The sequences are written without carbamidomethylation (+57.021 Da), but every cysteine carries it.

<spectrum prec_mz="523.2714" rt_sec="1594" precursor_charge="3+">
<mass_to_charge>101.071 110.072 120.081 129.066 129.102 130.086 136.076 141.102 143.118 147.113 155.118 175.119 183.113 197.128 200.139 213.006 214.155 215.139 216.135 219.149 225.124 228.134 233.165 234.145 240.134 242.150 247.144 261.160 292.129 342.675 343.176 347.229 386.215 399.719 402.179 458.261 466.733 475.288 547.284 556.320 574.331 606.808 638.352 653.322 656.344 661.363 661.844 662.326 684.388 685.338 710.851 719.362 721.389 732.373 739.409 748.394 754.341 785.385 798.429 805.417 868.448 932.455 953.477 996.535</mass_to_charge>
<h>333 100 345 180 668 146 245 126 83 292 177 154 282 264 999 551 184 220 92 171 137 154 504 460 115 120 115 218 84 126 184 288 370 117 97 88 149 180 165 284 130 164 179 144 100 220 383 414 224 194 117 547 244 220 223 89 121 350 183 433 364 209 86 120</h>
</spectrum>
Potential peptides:
- NLQSEKETYQLSK, secure, 99%
Mods: none | Formula: C67H110N18O25 | Calculated mass: 1566.7890 Da | Intensity explained: 36% | Bond coverage: 9 of 12 | Measured neutral mass: 1566.792 Da | Residues whose order the peaks leave open: N1-L2, S4-E5, E7-T8
Fragment annotation: y1 147.11, y2 234.15, y3 347.23, y4 475.29, y5 638.35, y7 868.45, y8 996.54, y10²⁺ 606.81, b2 228.13, y1-H2O 129.10, y1-NH3 130.09, y2-H2O 216.14, y4-NH3 458.26, y6-H2O 721.39, y11-NH3²⁺ 662.33, a2 200.14, imm. Q 101.07, imm. Y 136.08

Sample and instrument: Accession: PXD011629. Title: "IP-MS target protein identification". Sample details: material: SDS-PAGE gel band of immunoprecipitate; treatment: immunoprecipitation with monoclonal antibody; extract: antibody pull-down, in-gel digest. The protein sample was treated with trypsin for digestion. Fragment ions were generated by HCD.